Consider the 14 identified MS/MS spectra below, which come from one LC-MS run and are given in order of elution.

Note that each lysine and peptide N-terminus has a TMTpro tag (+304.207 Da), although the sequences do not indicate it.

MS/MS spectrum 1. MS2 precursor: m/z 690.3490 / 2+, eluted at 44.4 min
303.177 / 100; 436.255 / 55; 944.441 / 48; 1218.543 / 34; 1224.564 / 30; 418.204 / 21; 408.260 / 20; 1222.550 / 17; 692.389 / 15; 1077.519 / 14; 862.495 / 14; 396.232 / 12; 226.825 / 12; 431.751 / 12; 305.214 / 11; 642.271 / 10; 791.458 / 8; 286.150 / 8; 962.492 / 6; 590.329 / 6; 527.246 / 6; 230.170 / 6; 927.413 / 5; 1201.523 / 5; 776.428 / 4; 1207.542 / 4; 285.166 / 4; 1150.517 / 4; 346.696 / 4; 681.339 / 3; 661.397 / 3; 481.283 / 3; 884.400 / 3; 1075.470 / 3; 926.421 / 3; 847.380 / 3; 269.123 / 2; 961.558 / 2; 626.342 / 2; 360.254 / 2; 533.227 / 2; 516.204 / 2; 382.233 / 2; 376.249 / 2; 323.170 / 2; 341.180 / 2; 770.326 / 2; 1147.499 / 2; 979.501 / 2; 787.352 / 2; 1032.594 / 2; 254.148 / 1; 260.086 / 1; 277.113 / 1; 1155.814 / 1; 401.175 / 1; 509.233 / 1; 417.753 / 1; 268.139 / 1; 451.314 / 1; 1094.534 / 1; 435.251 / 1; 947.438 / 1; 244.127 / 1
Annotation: 244.13 (GVS internal), 254.15 (PGV internal), 285.17 (y2-H2O), 286.15 (y2-NH3), 303.18 (y2), 305.21 (intact tag), 341.18 (PGVS internal), 401.18 (y3-NH3), 408.26 (a1), 418.20 (y3), 436.26 (b1), 516.20 (y4-NH3), 527.25 (PGVSAD internal), 533.23 (y4), 590.33 (b3), 681.34 (precursor-H2O++), 776.43 (b5), 927.41 (y9-NH3), 944.44 (y9), 962.49 (b7), 1077.52 (b8)
Proposed sequence: MPGVSADDQR (confidence 99%)
PTMs: only the fixed ones | Precursor error: -0.1 ppm | Explained intensity: 57% | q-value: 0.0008 | Precursor neutral mass: 1378.683 Da

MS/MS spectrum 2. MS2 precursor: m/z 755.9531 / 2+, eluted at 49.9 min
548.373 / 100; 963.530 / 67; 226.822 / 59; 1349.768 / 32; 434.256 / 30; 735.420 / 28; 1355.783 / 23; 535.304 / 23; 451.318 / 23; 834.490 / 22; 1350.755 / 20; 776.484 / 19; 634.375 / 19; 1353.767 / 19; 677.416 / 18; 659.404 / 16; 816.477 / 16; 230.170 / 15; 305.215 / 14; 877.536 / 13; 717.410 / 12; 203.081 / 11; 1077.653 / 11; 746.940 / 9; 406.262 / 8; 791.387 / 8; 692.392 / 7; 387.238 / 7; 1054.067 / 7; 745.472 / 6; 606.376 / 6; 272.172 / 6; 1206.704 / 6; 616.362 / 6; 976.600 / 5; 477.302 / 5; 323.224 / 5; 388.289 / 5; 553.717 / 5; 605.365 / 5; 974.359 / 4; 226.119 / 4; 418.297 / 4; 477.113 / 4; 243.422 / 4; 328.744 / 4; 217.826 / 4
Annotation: 305.22 (intact tag), 406.26 (a1), 434.26 (b1), 451.32 (y1), 535.30 (b2), 548.37 (y2), 606.38 (a3), 616.36 (b3-H2O), 634.38 (b3), 659.40 (y3-H2O), 677.42 (y3), 717.41 (b4-H2O), 735.42 (b4), 746.94 (precursor-H2O++), 776.48 (y4), 816.48 (b5-H2O), 834.49 (b5), 877.54 (y5), 963.53 (b6), 976.60 (y6), 1077.65 (y7)
Proposed sequence: ETVTVEPK (confidence 99%)
PTMs: only the fixed ones | Precursor error: +1.1 ppm | Explained intensity: 63% | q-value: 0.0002 | Precursor neutral mass: 1509.892 Da

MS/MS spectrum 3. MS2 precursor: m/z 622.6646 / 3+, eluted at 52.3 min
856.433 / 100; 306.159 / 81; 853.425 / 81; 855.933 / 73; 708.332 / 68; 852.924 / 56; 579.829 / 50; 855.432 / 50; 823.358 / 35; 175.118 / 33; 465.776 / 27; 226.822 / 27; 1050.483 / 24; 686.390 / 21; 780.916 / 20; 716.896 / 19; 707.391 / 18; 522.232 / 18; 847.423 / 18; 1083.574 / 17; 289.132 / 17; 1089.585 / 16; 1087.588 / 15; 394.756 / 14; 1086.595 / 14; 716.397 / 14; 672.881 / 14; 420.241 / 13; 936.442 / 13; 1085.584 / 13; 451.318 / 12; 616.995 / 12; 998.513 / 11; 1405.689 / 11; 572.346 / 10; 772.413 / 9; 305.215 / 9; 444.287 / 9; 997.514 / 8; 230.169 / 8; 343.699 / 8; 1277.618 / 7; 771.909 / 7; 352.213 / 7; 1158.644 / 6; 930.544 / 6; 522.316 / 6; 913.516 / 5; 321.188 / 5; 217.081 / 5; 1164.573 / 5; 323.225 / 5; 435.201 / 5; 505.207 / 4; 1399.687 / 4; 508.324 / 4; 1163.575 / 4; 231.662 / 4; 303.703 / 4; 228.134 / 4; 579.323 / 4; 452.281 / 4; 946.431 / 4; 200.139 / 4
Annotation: 175.12 (y1), 200.14 (NL-CO internal), 217.08 (SE internal), 228.13 (NL internal), 289.13 (y2-NH3), 305.22 (intact tag), 306.16 (y2), 343.70 (b3-NH3++), 352.21 (b3++), 435.20 (y3), 465.78 (b5++), 505.21 (y4-NH3), 522.23 (y4), 522.32 (b6++), 572.35 (b2-NH3), 579.83 (b7++), 617.00 (precursor-NH3+++), 672.88 (b9++), 686.39 (b3-NH3), 707.39 (b10-H2O++), 708.33 (y6), 716.40 (b10++), 716.90 (b10++ 13C), 771.91 (b11-H2O++), 772.41 (b11-NH3++), 780.92 (b11++), 823.36 (y7), 913.52 (b5-NH3), 930.54 (b5), 936.44 (y8), 1050.48 (y9), 1158.64 (b7), 1163.58 (y10), 1164.57 (y10 13C), 1277.62 (y11)
Proposed sequence: RQNLNIDSVSEMR (confidence 99%)
PTMs: only the fixed ones | Precursor error: -1.6 ppm | Explained intensity: 50% | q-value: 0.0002 | Precursor neutral mass: 1864.972 Da

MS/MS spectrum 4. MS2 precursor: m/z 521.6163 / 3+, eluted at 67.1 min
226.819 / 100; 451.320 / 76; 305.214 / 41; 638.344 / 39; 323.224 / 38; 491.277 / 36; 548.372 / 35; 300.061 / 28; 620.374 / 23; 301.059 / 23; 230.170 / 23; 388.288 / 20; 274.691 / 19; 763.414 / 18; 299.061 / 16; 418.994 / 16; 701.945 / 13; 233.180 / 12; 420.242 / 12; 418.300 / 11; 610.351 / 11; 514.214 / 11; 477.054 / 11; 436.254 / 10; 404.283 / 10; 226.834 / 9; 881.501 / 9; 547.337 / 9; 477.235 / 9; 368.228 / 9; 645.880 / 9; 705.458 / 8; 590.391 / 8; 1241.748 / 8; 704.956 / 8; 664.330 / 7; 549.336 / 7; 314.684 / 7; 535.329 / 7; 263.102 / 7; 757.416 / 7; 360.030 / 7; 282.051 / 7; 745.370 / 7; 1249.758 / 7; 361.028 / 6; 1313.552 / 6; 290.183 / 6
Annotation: 274.69 (y2++), 305.21 (intact tag), 420.24 (b1), 451.32 (y1), 491.28 (b2), 548.37 (y2), 610.35 (a3), 638.34 (b3)
Proposed sequence: DAFFDDPK (confidence 90%)
PTMs: only the fixed ones | Precursor error: -0.2 ppm | Explained intensity: 33% | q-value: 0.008 | Precursor neutral mass: 1561.827 Da

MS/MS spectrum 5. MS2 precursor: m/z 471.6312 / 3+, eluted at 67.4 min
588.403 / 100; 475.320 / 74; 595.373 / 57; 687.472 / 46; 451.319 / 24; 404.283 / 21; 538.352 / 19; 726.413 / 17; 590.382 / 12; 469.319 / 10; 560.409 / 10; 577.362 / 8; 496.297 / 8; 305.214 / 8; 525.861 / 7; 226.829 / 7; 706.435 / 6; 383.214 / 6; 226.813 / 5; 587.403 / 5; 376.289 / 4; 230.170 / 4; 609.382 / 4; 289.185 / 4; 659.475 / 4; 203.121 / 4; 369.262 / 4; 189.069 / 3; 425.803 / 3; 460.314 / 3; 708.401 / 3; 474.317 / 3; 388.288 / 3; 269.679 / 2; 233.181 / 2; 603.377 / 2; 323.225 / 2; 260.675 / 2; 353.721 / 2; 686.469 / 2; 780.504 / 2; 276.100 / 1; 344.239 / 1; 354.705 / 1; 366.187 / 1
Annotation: 189.07 (MG internal), 260.68 (y2-H2O++), 269.68 (y2++), 276.10 (MGS internal), 289.19 (y3-H2O++), 305.21 (intact tag), 354.71 (y4-H2O++), 376.29 (a1), 404.28 (b1), 451.32 (y1), 475.32 (b2), 496.30 (y7-H2O++), 538.35 (y2), 560.41 (a3), 577.36 (y3-H2O), 588.40 (b3), 595.37 (y3), 659.48 (a4), 687.47 (b4), 708.40 (y4-H2O), 726.41 (y4)
Proposed sequence: VAIVMGSK (confidence 99%)
PTMs: only the fixed ones | Precursor error: -0.0 ppm | Explained intensity: 81% | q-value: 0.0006 | Precursor neutral mass: 1411.872 Da

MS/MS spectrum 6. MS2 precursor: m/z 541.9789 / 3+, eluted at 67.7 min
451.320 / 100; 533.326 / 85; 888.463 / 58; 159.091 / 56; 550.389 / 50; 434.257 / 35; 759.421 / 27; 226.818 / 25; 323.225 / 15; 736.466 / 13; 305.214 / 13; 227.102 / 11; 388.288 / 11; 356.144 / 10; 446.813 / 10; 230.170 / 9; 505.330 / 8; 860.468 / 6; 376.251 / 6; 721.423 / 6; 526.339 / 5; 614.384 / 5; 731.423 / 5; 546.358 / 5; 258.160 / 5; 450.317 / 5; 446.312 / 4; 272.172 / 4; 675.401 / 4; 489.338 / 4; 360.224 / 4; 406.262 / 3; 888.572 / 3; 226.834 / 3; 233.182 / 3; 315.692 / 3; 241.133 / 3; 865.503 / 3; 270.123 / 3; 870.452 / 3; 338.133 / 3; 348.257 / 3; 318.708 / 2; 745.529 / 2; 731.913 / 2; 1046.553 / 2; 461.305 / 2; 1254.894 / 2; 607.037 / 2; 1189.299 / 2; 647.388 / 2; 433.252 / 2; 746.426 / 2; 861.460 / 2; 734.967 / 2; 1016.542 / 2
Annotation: 159.09 (imm(W)), 227.10 (PE internal), 305.21 (intact tag), 338.13 (PEE-H2O internal), 356.14 (PEE internal), 360.22 (y3-NH3++), 406.26 (a1), 434.26 (b1), 451.32 (y1), 505.33 (a2), 533.33 (b2), 550.39 (y2), 731.42 (a4), 736.47 (y3), 759.42 (b4), 860.47 (a5), 865.50 (y4), 870.45 (b5-H2O), 888.46 (b5)
Proposed sequence: EVPEEWVK (confidence 99%)
PTMs: only the fixed ones | Precursor error: -1.0 ppm | Explained intensity: 74% | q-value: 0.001 | Precursor neutral mass: 1622.915 Da

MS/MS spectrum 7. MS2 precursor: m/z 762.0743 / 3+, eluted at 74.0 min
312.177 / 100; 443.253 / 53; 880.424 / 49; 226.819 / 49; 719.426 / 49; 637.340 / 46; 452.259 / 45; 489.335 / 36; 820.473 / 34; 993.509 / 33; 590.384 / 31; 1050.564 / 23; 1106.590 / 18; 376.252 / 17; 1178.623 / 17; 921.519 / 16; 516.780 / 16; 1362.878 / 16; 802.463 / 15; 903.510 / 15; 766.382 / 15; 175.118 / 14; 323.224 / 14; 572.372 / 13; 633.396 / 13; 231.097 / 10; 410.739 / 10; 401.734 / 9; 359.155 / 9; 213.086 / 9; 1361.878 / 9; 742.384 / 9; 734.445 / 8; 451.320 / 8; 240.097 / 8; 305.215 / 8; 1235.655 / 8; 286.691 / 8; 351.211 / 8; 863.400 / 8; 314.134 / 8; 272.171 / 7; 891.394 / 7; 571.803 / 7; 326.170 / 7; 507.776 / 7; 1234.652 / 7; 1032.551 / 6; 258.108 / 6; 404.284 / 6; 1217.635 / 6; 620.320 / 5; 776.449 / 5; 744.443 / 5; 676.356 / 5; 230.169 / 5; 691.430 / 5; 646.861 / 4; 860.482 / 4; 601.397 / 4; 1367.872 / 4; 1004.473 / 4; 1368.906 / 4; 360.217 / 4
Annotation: 175.12 (y1), 213.09 (TE-H2O internal), 231.10 (TE internal), 240.10 (EQ-H2O internal), 258.11 (EQ internal), 305.22 (intact tag), 312.18 (y2), 326.17 (PLD internal), 359.16 (TEQ internal), 376.25 (b1), 489.34 (b2), 572.37 (b3-H2O), 590.38 (b3), 620.32 (y5-NH3), 637.34 (y5), 691.43 (a4), 719.43 (b4), 766.38 (y6), 802.46 (b5-H2O), 820.47 (b5), 863.40 (y7-NH3), 880.42 (y7), 903.51 (b6-H2O), 921.52 (b6), 993.51 (y8), 1032.55 (b7-H2O), 1050.56 (b7), 1106.59 (y9), 1178.62 (b8), 1217.64 (y10-NH3), 1234.65 (y10), 1235.66 (y10 13C)
Proposed sequence: AITETTEQLINEPLDHR (confidence 99%)
PTMs: only the fixed ones | Precursor error: -0.9 ppm | Explained intensity: 64% | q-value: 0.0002 | Precursor neutral mass: 2283.201 Da

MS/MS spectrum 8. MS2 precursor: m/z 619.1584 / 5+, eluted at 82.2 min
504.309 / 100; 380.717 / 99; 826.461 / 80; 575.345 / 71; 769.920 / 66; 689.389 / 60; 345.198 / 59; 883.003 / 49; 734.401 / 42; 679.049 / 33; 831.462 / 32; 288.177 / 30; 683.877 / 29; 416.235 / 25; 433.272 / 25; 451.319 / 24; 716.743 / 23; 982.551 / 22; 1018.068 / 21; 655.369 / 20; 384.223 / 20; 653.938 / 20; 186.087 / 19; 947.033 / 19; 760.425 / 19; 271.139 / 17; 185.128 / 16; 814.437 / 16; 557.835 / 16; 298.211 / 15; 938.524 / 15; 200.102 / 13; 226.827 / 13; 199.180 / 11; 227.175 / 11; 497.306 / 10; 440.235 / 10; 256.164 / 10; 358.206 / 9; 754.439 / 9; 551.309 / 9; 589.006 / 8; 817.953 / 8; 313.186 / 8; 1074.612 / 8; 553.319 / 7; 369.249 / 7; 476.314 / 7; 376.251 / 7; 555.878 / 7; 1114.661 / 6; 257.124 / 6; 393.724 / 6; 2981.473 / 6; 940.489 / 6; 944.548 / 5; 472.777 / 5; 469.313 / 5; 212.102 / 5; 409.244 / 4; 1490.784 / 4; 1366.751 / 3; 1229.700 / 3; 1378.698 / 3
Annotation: 185.13 (AL internal), 186.09 (AN internal), 199.18 (LL-CO internal), 200.10 (AQ internal), 227.18 (LL internal), 256.16 (AAL internal), 257.12 (AAN internal), 271.14 (AAQ internal), 298.21 (ALL internal), 313.19 (AQI internal), 369.25 (AALL internal), 376.25 (b1), 384.22 (LAAQ internal), 433.27 (b2), 440.24 (y3), 476.31 (a3), 504.31 (b3), 551.31 (y11+++), 553.32 (y4), 557.84 (y6++), 575.35 (b4), 589.01 (y12+++), 655.37 (y14+++), 679.05 (y15+++), 683.88 (y8++), 689.39 (b5), 716.74 (y16+++), 734.40 (y9++), 754.44 (y17+++), 760.43 (b6), 769.92 (y10++), 814.44 (b7-NH3), 817.95 (y11-NH3++), 826.46 (y11++), 831.46 (b7), 883.00 (y12++), 938.52 (y13-NH3++), 944.55 (b8), 947.03 (y13++), 982.55 (y14++), 1018.07 (y15++), 1074.61 (y16++), 1114.66 (y6), 1229.70 (y7), 1366.75 (y8)
Proposed sequence: AGAANAALLAAQILATHDKELHQR (confidence 99%)
PTMs: only the fixed ones | Precursor error: +0.3 ppm | Explained intensity: 75% | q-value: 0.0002 | Precursor neutral mass: 3090.756 Da

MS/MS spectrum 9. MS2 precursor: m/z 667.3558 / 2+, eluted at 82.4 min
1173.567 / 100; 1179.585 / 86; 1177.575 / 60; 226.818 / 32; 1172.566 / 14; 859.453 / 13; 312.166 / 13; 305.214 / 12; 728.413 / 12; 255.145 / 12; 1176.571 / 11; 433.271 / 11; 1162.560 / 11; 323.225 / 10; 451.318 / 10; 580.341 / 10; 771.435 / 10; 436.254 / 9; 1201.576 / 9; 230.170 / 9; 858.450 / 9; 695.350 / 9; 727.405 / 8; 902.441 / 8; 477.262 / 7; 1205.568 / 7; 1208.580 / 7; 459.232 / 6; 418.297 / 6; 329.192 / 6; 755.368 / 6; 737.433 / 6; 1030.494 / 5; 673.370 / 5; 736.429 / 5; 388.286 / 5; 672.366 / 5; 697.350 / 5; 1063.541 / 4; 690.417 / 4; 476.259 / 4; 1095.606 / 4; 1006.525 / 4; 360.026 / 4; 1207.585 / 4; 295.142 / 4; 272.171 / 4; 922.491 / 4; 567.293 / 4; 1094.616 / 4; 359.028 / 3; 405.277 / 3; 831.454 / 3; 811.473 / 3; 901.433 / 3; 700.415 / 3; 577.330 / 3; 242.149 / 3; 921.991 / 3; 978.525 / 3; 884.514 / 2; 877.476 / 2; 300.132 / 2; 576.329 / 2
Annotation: 255.15 (y2-NH3), 272.17 (y2), 305.21 (intact tag), 312.17 (y3-NH3), 329.19 (y3), 405.28 (a1), 433.27 (b1), 459.23 (y4-NH3), 476.26 (y4), 580.34 (b2), 727.41 (b3), 858.45 (b4), 901.43 (y7)
Proposed sequence: QFFMFGPR (confidence 90%)
PTMs: only the fixed ones | Precursor error: -0.2 ppm | Explained intensity: 15% | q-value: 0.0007 | Precursor neutral mass: 1332.697 Da

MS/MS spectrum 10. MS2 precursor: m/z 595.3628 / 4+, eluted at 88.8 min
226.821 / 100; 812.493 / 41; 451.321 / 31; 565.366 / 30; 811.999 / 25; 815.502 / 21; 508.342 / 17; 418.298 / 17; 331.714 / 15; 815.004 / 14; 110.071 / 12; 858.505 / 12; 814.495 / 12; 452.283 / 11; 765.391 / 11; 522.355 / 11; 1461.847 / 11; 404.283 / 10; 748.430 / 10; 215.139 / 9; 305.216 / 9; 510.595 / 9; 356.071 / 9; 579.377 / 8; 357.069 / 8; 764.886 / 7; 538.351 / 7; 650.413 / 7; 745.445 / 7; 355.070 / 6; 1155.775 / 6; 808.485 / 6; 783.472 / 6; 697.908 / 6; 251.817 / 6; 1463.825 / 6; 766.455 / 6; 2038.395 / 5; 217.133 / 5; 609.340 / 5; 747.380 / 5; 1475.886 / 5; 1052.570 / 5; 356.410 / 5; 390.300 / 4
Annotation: 305.22 (intact tag), 390.30 (a1), 418.30 (b1), 451.32 (y1), 508.34 (y2), 565.37 (b2), 579.38 (y3), 650.41 (y4), 1475.89 (y12)
Proposed sequence: IFPLAGVTTNPSIIAAGK (confidence 90%)
PTMs: only the fixed ones | Precursor error: -0.4 ppm | Explained intensity: 22% | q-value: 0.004 | Precursor neutral mass: 2377.422 Da

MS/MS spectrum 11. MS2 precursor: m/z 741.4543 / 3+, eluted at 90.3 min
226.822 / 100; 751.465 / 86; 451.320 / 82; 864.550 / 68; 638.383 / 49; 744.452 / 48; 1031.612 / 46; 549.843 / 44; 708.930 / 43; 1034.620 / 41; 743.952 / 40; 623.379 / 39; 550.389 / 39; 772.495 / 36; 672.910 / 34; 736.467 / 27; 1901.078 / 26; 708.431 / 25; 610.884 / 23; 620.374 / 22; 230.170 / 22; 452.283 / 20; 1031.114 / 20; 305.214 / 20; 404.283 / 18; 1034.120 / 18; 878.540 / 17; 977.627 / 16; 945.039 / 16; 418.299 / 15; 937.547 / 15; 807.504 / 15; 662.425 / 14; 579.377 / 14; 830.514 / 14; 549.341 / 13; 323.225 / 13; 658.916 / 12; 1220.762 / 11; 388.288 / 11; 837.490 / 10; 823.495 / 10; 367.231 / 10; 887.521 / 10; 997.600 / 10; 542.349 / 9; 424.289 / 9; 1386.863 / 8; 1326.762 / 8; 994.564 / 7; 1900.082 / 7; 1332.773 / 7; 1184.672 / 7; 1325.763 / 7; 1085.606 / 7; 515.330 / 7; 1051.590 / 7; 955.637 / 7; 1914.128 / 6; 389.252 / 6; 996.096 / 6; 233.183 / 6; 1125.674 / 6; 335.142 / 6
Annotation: 305.21 (intact tag), 424.29 (a1), 451.32 (y1), 452.28 (b1), 549.84 (b4++), 550.39 (y2), 623.38 (b5++), 672.91 (b6++), 708.43 (b7++), 708.93 (b7++ 13C), 736.47 (y3), 743.95 (b8++), 744.45 (b8++ 13C), 807.50 (y4), 878.54 (y5)
Proposed sequence: FVKDFVAAWVK (confidence 99%)
PTMs: only the fixed ones | Precursor error: -1.5 ppm | Explained intensity: 35% | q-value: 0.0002 | Precursor neutral mass: 2221.341 Da

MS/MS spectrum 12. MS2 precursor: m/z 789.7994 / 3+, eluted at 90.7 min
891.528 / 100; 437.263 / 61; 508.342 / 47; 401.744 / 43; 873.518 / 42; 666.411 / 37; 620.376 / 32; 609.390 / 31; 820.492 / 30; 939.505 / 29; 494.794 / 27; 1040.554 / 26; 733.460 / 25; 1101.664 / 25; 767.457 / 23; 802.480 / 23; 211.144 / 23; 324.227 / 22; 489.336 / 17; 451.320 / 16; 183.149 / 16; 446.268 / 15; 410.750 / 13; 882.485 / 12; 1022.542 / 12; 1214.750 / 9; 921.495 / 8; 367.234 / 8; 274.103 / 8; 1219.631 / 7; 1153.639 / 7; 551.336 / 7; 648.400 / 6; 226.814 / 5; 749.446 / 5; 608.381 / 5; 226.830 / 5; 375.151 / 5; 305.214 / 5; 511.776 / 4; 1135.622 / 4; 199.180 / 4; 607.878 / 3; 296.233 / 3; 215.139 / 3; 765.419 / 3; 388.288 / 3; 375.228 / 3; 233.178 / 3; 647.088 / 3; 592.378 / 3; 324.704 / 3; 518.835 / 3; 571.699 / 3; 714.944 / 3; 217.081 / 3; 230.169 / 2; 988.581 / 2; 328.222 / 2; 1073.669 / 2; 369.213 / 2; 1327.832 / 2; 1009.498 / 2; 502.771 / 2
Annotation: 183.15 (PL-CO internal), 211.14 (PL internal), 215.14 (IT internal), 217.08 (DT internal), 274.10 (TGD internal), 305.21 (intact tag), 324.23 (PLL internal), 324.70 (y4-H2O++), 328.22 (LIT internal), 369.21 (LSAP internal), 375.15 (TGDT internal), 375.23 (y5-H2O++), 451.32 (y1), 489.34 (b2), 508.34 (y2), 511.78 (y8-H2O++), 592.38 (a3), 609.39 (y3), 620.38 (b3), 648.40 (y4-H2O), 666.41 (y4), 733.46 (b4), 749.45 (y5-H2O), 767.46 (y5), 802.48 (b5-H2O), 820.49 (b5), 873.52 (b6-H2O), 882.49 (y6), 891.53 (b6), 921.50 (y7-H2O), 939.51 (y7), 988.58 (b7), 1022.54 (y8-H2O), 1040.55 (y8), 1073.67 (a8), 1101.66 (b8), 1135.62 (y9-H2O), 1153.64 (y9), 1214.75 (b9), 1327.83 (b10)
Proposed sequence: LAMLSAPLLITGDTGTGK (confidence 99%)
PTMs: only the fixed ones | Precursor error: +1.0 ppm | Explained intensity: 74% | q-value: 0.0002 | Precursor neutral mass: 2366.376 Da

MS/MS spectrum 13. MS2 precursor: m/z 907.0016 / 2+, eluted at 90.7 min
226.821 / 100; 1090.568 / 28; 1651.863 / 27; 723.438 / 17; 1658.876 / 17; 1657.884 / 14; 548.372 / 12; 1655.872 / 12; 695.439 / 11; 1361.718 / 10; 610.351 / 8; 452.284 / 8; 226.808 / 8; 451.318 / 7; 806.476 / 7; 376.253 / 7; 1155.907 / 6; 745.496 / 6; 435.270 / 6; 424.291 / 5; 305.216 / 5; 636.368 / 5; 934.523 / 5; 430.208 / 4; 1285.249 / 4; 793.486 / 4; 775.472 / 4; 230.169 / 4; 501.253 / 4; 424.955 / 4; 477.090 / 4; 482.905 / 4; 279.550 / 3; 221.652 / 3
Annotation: 305.22 (intact tag), 424.29 (a1), 430.21 (PNFA internal), 435.27 (y3), 452.28 (b1), 610.35 (b3), 695.44 (a4), 723.44 (b4), 934.52 (b6), 1090.57 (y9), 1361.72 (y12)
Proposed sequence: FTGIPNFAPELFR (confidence 90%)
PTMs: only the fixed ones | Precursor error: -0.5 ppm | Explained intensity: 29% | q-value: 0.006 | Precursor neutral mass: 1811.989 Da

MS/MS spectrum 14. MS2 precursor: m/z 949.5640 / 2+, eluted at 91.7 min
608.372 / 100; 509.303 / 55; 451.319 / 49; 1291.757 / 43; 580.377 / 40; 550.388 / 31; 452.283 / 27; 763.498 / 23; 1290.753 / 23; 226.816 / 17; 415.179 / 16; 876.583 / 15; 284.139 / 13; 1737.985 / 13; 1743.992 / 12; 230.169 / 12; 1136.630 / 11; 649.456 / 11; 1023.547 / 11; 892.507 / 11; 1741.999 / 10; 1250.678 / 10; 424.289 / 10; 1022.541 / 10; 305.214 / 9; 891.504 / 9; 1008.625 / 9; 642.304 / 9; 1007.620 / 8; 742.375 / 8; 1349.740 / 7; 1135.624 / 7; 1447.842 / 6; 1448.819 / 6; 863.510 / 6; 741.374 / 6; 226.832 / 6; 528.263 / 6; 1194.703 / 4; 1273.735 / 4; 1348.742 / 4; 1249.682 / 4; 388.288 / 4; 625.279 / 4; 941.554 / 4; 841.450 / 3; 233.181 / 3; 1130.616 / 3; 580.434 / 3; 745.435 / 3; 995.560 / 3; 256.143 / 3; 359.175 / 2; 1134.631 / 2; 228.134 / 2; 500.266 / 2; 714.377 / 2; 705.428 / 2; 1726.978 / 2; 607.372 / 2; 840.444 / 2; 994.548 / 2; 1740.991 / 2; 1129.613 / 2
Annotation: 228.13 (IN internal), 256.14 (PW-CO internal), 284.14 (PW internal), 305.21 (intact tag), 359.18 (MIN internal), 415.18 (PWM internal), 424.29 (a1), 451.32 (y1), 452.28 (b1), 509.30 (b2), 528.26 (PWMI internal), 550.39 (y2), 580.38 (a3), 608.37 (b3), 642.30 (PWMIN internal), 649.46 (y3), 705.43 (b4), 741.37 (PWMINV internal), 763.50 (y4), 863.51 (a5), 876.58 (y5), 891.50 (b5), 994.55 (a6), 995.56 (a6 13C), 1007.62 (y6), 1008.63 (y6 13C), 1022.54 (b6), 1023.55 (b6 13C), 1135.62 (b7), 1249.68 (b8), 1273.74 (y8-NH3), 1290.75 (y8), 1348.74 (b9)
Proposed sequence: FGVPWMINVVK (confidence 99%)
PTMs: only the fixed ones | Precursor error: -0.6 ppm | Explained intensity: 71% | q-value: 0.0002 | Precursor neutral mass: 1897.113 Da

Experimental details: The enzyme used for digestion was trypsin. Data were collected on Orbitrap Fusion Lumos.